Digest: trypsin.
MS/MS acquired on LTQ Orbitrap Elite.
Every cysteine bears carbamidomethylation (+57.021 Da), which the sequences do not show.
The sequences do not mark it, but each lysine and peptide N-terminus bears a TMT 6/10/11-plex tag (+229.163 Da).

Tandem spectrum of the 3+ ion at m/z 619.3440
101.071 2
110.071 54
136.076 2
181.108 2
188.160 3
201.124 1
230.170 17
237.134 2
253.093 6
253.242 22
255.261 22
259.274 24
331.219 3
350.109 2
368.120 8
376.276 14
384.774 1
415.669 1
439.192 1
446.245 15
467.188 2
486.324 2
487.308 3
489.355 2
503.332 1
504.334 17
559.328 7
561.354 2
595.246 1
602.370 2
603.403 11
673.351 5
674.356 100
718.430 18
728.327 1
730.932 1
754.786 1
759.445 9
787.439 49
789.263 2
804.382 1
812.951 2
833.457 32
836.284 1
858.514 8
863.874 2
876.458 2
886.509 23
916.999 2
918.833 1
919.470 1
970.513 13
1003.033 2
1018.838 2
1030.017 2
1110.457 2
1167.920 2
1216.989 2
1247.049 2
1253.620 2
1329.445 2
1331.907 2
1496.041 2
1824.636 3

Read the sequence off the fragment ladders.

Taking the precursor at m/z 619.3440 with its charge of 3+, we get a neutral mass of 1855.010 Da.

y fragments, read from the C-terminus, starting with one water and one proton (19.018):
y1 376.276: +357.258 = K(+229.16)
y2 504.334: +128.058 = Q
y3 603.403: +99.069 = V
y4 718.430: +115.027 = D
y5 833.457: +115.027 = D
y6 970.513: +137.056 = H
How far from the last y ion to MH+? 885.50 = a gap that this step does not resolve

b series, N-terminal residue first, counted from a proton (1.007):
b1 331.219: +330.212 = T with the terminal +229.16
b2 446.245: +115.026 = D
b3 559.328: +113.083 = L/I
b4 674.356: +115.028 = D
b5 787.439: +113.083 = L/I
b6 886.509: +99.070 = V
b ion 1253.620: +367.111 = a gap that this step does not resolve
Step from the final b ion to the whole peptide (MH+ - H2O): 584.39 = a gap that this step does not resolve

The peptide matched here is TDIDLVHDDVQK; its mass is calculated as 1855.009 Da. Telling L from I takes more than these masses.

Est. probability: 99%
Fragment matches: {"101.071": "immonium Q", "110.071": "immonium H", "230.170": "cleaved tag", "237.134": "internal VH", "253.093": "internal HD", "331.219": "b1", "368.120": "internal HDD", "376.276": "y1", "446.245": "b2", "467.188": "internal VHDD", "486.324": "y2-H2O", "487.308": "y2-NH3", "504.334": "y2", "559.328": "b3", "603.403": "y3", "674.356": "b4", "718.430": "y4", "759.445": "a5", "787.439": "b5", "833.457": "y5", "858.514": "a6", "886.509": "b6", "970.513": "y6", "1253.620": "b9"}